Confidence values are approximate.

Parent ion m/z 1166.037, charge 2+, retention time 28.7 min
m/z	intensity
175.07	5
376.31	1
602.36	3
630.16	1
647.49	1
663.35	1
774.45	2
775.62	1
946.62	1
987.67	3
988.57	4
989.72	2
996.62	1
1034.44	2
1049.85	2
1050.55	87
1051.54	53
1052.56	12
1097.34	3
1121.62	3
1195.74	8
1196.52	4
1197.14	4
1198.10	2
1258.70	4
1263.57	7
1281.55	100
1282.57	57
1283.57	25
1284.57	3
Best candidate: MENGAVYSPTTEEDPGPARGPR - 0.60; alternatively something else - 0.40
Fragment assignments: 175.07 [y1], 602.36 [b6], 1050.55 [b10], 1281.55 [y12], 1282.57 [y12 isotope]

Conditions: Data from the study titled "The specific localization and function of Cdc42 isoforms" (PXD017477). The origin of the sample is Homo sapiens. Experimental condition: strain: HEK; material: cell lysate; extract: GFP-Trap immunoprecipitation, on-bead trypsin/LysC digest; time: 2 days after transfection. The digesting enzyme was trypsin. Instrument: Orbitrap Fusion (fragmentation by HCD). Low-resolution MS/MS; allow 0.5 m/z on fragment masses.